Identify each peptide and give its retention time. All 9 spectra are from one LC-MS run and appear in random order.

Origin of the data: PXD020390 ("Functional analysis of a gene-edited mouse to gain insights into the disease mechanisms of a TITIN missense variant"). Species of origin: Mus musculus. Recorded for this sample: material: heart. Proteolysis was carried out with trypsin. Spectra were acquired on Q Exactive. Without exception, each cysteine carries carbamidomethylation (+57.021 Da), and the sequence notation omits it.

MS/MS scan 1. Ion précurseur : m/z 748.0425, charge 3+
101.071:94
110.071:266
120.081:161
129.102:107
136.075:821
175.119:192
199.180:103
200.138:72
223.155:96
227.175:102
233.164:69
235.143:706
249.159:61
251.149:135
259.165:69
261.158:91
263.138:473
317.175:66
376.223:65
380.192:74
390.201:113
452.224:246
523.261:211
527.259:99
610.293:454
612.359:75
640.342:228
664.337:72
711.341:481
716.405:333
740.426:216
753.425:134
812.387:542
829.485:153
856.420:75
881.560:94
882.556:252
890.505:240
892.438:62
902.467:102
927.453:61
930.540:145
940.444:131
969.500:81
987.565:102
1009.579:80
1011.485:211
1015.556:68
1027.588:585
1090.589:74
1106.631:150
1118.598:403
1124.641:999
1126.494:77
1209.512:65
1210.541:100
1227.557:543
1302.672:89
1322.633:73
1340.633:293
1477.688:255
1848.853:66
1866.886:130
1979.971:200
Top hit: VYLFELHITDAQTTSAGGYR, probability 0.99
Fragment matches: 175.119 y1; 452.224 y4; 523.261 y5; 610.293 y6; 711.341 y7; 812.387 y8; 940.444 y9; 1011.485 y10; 1126.494 y11; 1227.557 y12; 1340.633 y13; 1477.688 y14; 1866.886 y17; 1979.971 y18; 263.138 b2; 376.223 b3; 902.467 b7; 1015.556 b8; 1302.672 b11; 1210.541 y12-NH3; 1322.633 y13-H2O; 1848.853 y17-H2O; 235.143 a2; 987.565 a8; 223.155 int. LH-CO; 233.164 int. LF-CO; 251.149 int. LH; 261.158 int. LF; 380.192 int. ELH; 390.201 int. LFE; 527.259 int. FELH; 101.071 imm Q; 110.071 imm H; 120.081 imm F; 136.075 imm Y
Eluted at 54.4 min

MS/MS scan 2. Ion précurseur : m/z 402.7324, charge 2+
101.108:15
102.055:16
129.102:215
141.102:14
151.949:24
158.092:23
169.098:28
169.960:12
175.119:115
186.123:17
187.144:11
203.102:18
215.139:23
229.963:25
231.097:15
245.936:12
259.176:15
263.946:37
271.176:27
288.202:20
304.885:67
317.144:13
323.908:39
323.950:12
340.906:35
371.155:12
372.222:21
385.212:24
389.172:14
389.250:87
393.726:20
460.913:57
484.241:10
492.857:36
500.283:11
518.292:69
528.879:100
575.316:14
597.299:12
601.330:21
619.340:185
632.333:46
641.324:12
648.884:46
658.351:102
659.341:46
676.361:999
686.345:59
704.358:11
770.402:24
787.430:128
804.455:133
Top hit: KGTETLR, probability 0.99
Fragment matches: 175.119 y1; 288.202 y2; 389.250 y3; 518.292 y4; 619.340 y5; 676.361 y6; 186.123 b2; 158.092 y1-NH3; 271.176 y2-NH3; 372.222 y3-NH3; 500.283 y4-H2O; 601.330 y5-H2O; 658.351 y6-H2O; 659.341 y6-NH3; 169.098 b2-NH3; 101.108 a1; 259.176 a3; 393.726 precursor-H2O++; 804.455 precursor; 187.144 int. TL-CO; 203.102 int. TE-CO; 215.139 int. TL; 231.097 int. TE; 102.055 imm E
Eluted at 19.1 min

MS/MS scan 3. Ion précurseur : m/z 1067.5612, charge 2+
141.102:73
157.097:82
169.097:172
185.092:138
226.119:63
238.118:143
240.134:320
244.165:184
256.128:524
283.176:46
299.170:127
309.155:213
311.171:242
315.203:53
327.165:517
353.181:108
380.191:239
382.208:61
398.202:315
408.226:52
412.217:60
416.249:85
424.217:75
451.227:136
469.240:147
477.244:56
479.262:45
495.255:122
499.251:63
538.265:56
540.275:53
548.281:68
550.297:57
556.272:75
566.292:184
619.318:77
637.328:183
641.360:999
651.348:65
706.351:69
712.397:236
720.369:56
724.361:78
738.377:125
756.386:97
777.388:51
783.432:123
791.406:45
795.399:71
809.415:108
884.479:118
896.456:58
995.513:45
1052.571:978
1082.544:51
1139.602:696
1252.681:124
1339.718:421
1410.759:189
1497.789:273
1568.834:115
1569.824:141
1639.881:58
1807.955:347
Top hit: SPAAPAAASASLSPATAAPQTAPK, probability 0.99
Fragment matches: 244.165 y2; 315.203 y3; 416.249 y4; 641.360 y6; 712.397 y7; 783.432 y8; 884.479 y9; 1052.571 y11; 1139.602 y12; 1252.681 y13; 1339.718 y14; 1410.759 y15; 1497.789 y16; 1568.834 y17; 1807.955 y20; 185.092 b2; 256.128 b3; 327.165 b4; 424.217 b5; 495.255 b6; 566.292 b7; 637.328 b8; 724.361 b9; 795.399 b10; 995.513 b12; 1082.544 b13; 238.118 b3-H2O; 309.155 b4-H2O; 477.244 b6-H2O; 548.281 b7-H2O; 619.318 b8-H2O; 706.351 b9-H2O; 777.388 b10-H2O; 157.097 a2; 299.170 a4; 141.102 int. PA-CO; 169.097 int. PA; 226.119 int. PQ; 240.134 int. PAA; 311.171 int. AAPA; 398.202 int. APQT; 408.226 int. PAAPA; 412.217 int. PATAA; 469.240 int. PAAASA; 479.262 int. PAAPAA; 1569.824 y17 isotope
Eluted at 38.0 min

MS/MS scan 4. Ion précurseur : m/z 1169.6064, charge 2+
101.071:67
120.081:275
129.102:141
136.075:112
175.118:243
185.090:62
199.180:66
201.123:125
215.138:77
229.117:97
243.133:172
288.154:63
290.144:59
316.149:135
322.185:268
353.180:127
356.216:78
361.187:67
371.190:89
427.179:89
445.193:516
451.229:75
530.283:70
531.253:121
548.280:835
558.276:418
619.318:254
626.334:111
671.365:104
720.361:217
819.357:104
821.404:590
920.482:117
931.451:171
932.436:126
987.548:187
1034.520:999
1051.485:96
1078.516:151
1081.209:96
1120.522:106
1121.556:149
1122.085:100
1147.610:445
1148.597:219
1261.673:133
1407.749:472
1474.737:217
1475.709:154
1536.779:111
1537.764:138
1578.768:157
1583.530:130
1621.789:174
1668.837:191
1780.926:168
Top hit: SDIEILMEFLLNVTTAPEFR, probability 0.99
Fragment matches: 175.118 y1; 322.185 y2; 451.229 y3; 548.280 y4; 619.318 y5; 720.361 y6; 821.404 y7; 920.482 y8; 1034.520 y9; 1147.610 y10; 1407.749 y12; 1536.779 y13; 1780.926 y15; 316.149 b3; 445.193 b4; 558.276 b5; 671.365 b6; 931.451 b8; 1078.516 b9; 531.253 y4-NH3; 427.179 b4-H2O; 288.154 a3; 530.283 a5; 201.123 int. VT; 215.138 int. IE-CO; 229.117 int. DI; 243.133 int. IE; 356.216 int. IEI; 371.190 int. TTAP; 120.081 imm F
Eluted at 93.5 min

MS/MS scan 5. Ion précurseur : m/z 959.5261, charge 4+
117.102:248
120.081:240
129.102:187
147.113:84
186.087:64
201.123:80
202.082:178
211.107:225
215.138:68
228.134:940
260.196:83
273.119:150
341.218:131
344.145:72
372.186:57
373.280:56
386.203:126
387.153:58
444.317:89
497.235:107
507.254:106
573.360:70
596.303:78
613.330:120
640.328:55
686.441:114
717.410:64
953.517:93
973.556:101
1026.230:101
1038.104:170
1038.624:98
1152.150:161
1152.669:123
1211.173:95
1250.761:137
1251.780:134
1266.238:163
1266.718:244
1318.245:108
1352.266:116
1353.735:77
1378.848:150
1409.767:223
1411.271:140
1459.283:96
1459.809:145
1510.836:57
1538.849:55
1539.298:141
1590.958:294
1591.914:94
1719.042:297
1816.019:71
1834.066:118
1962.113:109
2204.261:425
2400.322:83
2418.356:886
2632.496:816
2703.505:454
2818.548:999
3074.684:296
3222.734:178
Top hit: VQLSNAFGTVDATLDVEIQDKPDKPTGPIVIEALLK, probability 0.99
Fragment matches: 147.113 y1; 260.196 y2; 373.280 y3; 444.317 y4; 573.360 y5; 686.441 y6; 1250.761 y12; 1378.848 y13; 1590.958 y15; 1719.042 y16; 1834.066 y17; 1962.113 y18; 1038.104 y19++; 2204.261 y20; 1152.150 y21++; 2418.356 y22; 1266.238 y23++; 2632.496 y24; 2703.505 y25; 1352.266 y25++; 2818.548 y26; 1409.767 y26++; 1459.283 y27++; 3222.734 y30; 228.134 b2; 341.218 b3; 613.330 b6; 129.102 y1-H2O; 2400.322 y22-H2O; 211.107 b2-NH3; 596.303 b6-NH3; 186.087 int. NA; 201.123 int. LS; 202.082 int. SN; 215.138 int. TL; 273.119 int. SNA; 344.145 int. DVE; 372.186 int. QDK; 386.203 int. LSNA; 120.081 imm F
Eluted at 68.4 min

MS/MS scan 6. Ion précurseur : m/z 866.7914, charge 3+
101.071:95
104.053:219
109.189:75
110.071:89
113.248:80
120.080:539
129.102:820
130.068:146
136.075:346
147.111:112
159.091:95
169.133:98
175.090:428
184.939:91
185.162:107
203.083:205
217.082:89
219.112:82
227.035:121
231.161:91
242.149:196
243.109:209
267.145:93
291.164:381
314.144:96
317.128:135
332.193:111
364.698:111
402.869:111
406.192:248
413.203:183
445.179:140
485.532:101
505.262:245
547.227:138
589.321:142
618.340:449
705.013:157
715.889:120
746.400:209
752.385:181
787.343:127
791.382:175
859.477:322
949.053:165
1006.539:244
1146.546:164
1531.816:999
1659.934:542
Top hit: MANQFALYKPVTDLFLQLVDSGK, probability 0.99
Fragment matches: 147.111 y1; 291.164 y3; 406.192 y4; 505.262 y5; 618.340 y6; 746.400 y7; 859.477 y8; 1006.539 y9; 1531.816 y14; 1659.934 y15; 203.083 b2; 317.128 b3; 445.179 b4; 129.102 y1-H2O; 364.698 y7-H2O++; 1146.546 b10-H2O; 175.090 a2; 217.082 int. TD; 219.112 int. FA; 242.149 int. LQ; 243.109 int. NQ; 314.144 int. ANQ; 332.193 int. FAL; 101.071 imm Q; 104.053 imm M; 120.080 imm F; 136.075 imm Y
Eluted at 76.5 min

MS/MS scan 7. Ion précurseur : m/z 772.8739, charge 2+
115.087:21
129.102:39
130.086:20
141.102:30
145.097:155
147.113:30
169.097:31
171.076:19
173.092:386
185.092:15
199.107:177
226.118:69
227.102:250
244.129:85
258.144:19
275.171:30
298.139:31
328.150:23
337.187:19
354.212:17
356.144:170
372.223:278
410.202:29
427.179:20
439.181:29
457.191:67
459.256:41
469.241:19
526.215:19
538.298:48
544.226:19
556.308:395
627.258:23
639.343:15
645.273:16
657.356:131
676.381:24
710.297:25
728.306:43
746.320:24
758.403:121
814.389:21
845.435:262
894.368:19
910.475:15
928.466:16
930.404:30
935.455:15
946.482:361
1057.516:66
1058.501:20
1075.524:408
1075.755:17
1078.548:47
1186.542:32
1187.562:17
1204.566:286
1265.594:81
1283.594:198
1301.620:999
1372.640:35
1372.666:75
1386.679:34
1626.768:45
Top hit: TAAPEETSTTPSPQK, probability 0.99
Fragment matches: 147.113 y1; 275.171 y2; 372.223 y3; 459.256 y4; 556.308 y5; 657.356 y6; 758.403 y7; 845.435 y8; 946.482 y9; 1075.524 y10; 1204.566 y11; 1301.620 y12; 1372.666 y13; 173.092 b2; 244.129 b3; 129.102 y1-H2O; 130.086 y1-NH3; 258.144 y2-NH3; 354.212 y3-H2O; 538.298 y5-H2O; 639.343 y6-H2O; 928.466 y9-H2O; 1057.516 y10-H2O; 1058.501 y10-NH3; 226.118 b3-H2O; 145.097 a2; 141.102 int. AP-CO; 169.097 int. AP; 185.092 int. PS; 199.107 int. TP; 227.102 int. PE; 298.139 int. APE; 356.144 int. PEE; 410.202 int. PSPQ; 427.179 int. APEE; 457.191 int. PEET; 544.226 int. PEETS; 645.273 int. PEETST
Eluted at 24.1 min

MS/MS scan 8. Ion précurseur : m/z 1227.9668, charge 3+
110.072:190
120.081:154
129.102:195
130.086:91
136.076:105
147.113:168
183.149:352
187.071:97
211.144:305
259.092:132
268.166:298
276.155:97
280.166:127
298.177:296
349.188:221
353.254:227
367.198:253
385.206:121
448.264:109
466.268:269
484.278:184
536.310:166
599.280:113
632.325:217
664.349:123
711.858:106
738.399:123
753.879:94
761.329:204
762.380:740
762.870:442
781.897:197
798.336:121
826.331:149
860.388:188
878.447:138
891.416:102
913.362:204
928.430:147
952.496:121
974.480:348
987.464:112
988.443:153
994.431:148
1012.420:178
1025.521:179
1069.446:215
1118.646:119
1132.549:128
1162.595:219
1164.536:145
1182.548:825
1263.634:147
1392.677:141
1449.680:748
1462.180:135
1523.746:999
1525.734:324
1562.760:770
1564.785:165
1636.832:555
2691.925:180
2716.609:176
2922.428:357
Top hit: GEEEPFHSVGLPIGLPLSSVIPYTHFDVQFLEK, probability 0.99
Fragment matches: 147.113 y1; 276.155 y2; 536.310 y4; 878.447 y7; 1025.521 y8; 1162.595 y9; 1263.634 y10; 632.325 y10++; 1523.746 y12; 762.380 y12++; 1636.832 y13; 187.071 b2; 826.331 b7; 913.362 b8; 1012.420 b9; 1069.446 b10; 1182.548 b11; 1392.677 b13; 1449.680 b14; 1562.760 b15; 781.897 b15++; 129.102 y1-H2O; 130.086 y1-NH3; 753.879 y12-NH3++; 994.431 b9-H2O; 1164.536 b11-H2O; 1564.785 b29-H2O++; 798.336 a7; 183.149 int. LP-CO; 211.144 int. LP; 259.092 int. EE; 268.166 int. GLP; 280.166 int. PLS-H2O; 298.177 int. PLS; 385.206 int. PLSS; 484.278 int. PLSSV; 110.072 imm H; 120.081 imm F; 136.076 imm Y
Eluted at 72.7 min

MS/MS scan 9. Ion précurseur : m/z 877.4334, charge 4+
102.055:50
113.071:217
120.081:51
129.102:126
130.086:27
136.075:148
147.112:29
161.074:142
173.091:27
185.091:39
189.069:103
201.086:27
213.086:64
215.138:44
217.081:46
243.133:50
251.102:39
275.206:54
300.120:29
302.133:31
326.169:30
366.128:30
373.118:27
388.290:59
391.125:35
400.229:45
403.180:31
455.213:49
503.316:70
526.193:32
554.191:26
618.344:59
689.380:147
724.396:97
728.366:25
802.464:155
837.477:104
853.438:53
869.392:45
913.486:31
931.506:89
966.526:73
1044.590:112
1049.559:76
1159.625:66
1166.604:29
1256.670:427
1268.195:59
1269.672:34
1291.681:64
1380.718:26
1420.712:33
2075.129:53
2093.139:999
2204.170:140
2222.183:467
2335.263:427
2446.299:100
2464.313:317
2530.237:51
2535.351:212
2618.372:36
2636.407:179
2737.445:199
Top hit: GMSDYSETTAEIEPVERLEIPDLELADDLKK, probability 0.99
Fragment matches: 147.112 y1; 275.206 y2; 388.290 y3; 503.316 y4; 618.344 y5; 689.380 y6; 802.464 y7; 931.506 y8; 1044.590 y9; 1159.625 y10; 1256.670 y11; 2093.139 y18; 2222.183 y19; 2335.263 y20; 2464.313 y21; 2535.351 y22; 2636.407 y23; 2737.445 y24; 189.069 b2; 391.125 b4; 554.191 b5; 129.102 y1-H2O; 130.086 y1-NH3; 2075.129 y18-H2O; 2204.170 y19-H2O; 2446.299 y21-H2O; 2618.372 y23-H2O; 373.118 b4-H2O; 161.074 a2; 526.193 a5; 173.091 int. TA; 185.091 int. PD-CO; 201.086 int. AE; 213.086 int. PD; 215.138 int. EI-CO; 217.081 int. SE; 243.133 int. EI; 251.102 int. YS; 302.133 int. TAE; 326.169 int. EPV; 366.128 int. SDY; 403.180 int. ETTA; 455.213 int. EPVE; 724.396 int. PVERLE; 102.055 imm E; 136.075 imm Y
Eluted at 61.1 min